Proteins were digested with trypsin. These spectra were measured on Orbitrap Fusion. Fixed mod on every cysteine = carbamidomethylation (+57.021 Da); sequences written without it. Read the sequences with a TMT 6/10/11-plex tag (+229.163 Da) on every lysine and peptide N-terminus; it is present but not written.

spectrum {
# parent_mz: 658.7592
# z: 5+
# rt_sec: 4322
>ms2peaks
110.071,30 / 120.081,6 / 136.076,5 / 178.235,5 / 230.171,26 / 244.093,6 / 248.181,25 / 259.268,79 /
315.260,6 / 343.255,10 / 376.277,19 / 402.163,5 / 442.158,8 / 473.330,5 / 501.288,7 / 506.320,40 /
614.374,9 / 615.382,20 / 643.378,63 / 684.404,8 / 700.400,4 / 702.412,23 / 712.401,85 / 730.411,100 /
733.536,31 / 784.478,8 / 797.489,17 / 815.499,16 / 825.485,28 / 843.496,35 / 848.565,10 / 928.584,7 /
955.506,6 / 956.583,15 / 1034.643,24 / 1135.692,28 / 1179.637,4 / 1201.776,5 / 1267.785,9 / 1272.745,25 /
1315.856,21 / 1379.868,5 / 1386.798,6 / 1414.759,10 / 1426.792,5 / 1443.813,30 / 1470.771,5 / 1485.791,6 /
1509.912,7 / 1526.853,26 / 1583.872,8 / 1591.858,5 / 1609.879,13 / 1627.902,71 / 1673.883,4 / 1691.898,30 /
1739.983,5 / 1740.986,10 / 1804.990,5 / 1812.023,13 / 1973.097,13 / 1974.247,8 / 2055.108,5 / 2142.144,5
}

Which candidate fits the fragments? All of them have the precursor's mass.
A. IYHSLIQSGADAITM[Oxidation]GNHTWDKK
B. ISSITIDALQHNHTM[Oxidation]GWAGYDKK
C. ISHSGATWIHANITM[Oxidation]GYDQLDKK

Candidate A.

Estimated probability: 0.99
Annotation: 110.071: imm. H, 136.076: imm. Y, 230.171: cleaved tag, 244.093: internal GAD, 315.260: a1+, 343.255: b1+, 376.277: y1+, 506.320: b2+, 615.382: a3+, 643.378: b3+, 702.412: a4+, 712.401: b4-H2O+, 730.411: b4+, 733.536: y2+, 815.499: a5+, 825.485: b5-H2O+, 843.496: b5+, 848.565: y3+, 928.584: a6+, 956.583: b6+, 1034.643: y4+, 1135.692: y5+, 1272.745: y6+, 1386.798: y7+, 1414.759: b11+, 1426.792: y8-NH3+, 1443.813: y8+, 1485.791: b12+, 1526.853: y9-CH4SO+, 1627.902: y10-CH4SO+, 1673.883: y10-H2O+, 1691.898: y10+, 1740.986: y11-CH4SO+, 1804.990: y11+, 1812.023: y12-CH4SO+, 2055.108: y15-CH4SO+, 2142.144: y16-CH4SO+
Looks chimeric with: AAELIGPHNVYSFGIR (3+), giving 501.288: b3+, 614.374: b4+, 784.478: b6+, 955.506: y8+